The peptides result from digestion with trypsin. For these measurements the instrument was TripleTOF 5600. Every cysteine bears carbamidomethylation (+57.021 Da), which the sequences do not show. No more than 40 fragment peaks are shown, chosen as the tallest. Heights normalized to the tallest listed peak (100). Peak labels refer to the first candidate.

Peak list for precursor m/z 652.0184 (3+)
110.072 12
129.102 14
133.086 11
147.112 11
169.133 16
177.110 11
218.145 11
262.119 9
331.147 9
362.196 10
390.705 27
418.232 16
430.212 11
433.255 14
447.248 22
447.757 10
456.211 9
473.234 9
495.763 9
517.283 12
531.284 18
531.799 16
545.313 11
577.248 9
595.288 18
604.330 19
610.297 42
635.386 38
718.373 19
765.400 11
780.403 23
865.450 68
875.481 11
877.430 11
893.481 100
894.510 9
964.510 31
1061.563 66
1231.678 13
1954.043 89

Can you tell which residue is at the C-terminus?
That is lysine (K).

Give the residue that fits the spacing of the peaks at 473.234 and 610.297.
With a residue mass of 137.059, histidine (H) matches the gap of 137.063.

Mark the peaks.
y1 +K = 147.112 | y4 +AEA = 418.232 | y6 +SV = 604.330 | y7 +N = 718.373 | y8 +F = 865.450 | y9 +V = 964.510 | y10 +P = 1061.563 | y10²⁺ = 531.284 | y12 +GL = 1231.678 | b5 = 473.234 | b6 +H = 610.297 | b7²⁺ +L = 362.196 | b8 +G = 780.403 | b8²⁺ = 390.705 | b9 +L = 893.481 | b9²⁺ = 447.248 | b10²⁺ +P = 495.763 | b11²⁺ +V = 545.313 | y1-H2O = 129.102 | b5-NH3 = 456.211 | b9-H2O = 875.481 | precursor = 1954.043 | int(FN) = 262.119 | imm. H = 110.072

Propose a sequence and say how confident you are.
KGGTEHLGLPVFNSVAEAK - almost certain, 99%

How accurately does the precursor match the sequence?
Error +0.7 ppm vs. calculated m/z 652.0179.

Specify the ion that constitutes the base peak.
At m/z 893.481: b9, corresponding to the first 9 residues (KGGTEHLGL), charge 1+.

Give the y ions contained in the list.
y1, y4, y6, y7, y8, y9, y10 and y12.